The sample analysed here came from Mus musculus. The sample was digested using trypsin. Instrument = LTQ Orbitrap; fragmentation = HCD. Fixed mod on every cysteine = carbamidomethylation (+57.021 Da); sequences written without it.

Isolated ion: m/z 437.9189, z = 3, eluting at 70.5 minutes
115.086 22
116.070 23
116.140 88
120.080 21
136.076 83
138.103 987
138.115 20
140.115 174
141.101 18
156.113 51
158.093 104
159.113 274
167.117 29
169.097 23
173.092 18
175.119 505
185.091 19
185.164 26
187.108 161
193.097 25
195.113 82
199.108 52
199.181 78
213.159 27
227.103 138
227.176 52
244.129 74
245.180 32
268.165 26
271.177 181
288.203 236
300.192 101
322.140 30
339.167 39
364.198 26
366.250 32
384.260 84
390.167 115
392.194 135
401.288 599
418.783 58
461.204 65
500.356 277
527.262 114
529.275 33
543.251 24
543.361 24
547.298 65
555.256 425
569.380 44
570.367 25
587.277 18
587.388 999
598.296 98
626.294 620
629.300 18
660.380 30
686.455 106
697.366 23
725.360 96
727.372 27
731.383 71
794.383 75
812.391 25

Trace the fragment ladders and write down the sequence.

The precursor, m/z 437.9189 with charge state 3+, has neutral mass 1310.735 Da.

The y-ion series, read from the C-terminus, with a start of 19.018 (water plus a proton):
y1 175.119: +156.101 = R
y2 288.203: +113.084 = L/I
y3 401.288: +113.085 = L/I
y4 500.356: +99.068 = V
y5 587.388: +87.032 = S
y6 686.455: +99.067 = V
Taking the last y ion from MH+ leaves 625.29 = residues left unassigned

b fragments, read from the N-terminus, starting with one proton (1.007):
b(n) 392.194: +391.187 = residues left unassigned
b(n) 555.256: +163.062 = Y
b(n) 626.294: +71.038 = A
b(n) 725.360: +99.066 = V
b(n) 812.391: +87.031 = S

Together the steps give [gap 391.187]YAVSVLLR, with each open stretch written as its mass. Each L may be isoleucine.

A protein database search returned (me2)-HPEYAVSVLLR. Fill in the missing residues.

- (me2)-HPE: calculated 391.186, observed 391.187
The peptide's calculated mass is 1310.735 Da.

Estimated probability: 90%
Peak identities: 136.076 Imm-Y | 138.103 a(1) | 158.093 y(1)-NH3 | 159.113 int. VS-CO | 169.097 int. VS-H2O | 175.119 y(1) | 185.164 int. VL-CO | 187.108 int. VS | 199.108 int. PE-CO | 199.181 int. LL-CO | 213.159 int. VL | 227.103 int. PE | 227.176 int. LL | 271.177 y(2)-NH3 | 288.203 y(2) | 300.192 int. SVL | 364.198 a(3) | 384.260 y(3)-NH3 | 390.167 int. PEY | 392.194 b(3) | 401.288 y(3) | 461.204 int. PEYA | 500.356 y(4) | 527.262 a(4) | 555.256 b(4) | 569.380 y(5)-H2O | 570.367 y(5)-NH3 | 587.388 y(5) | 598.296 a(5) | 626.294 b(5) | 686.455 y(6) | 697.366 a(6) | 725.360 b(6) | 794.383 b(7)-H2O | 812.391 b(7)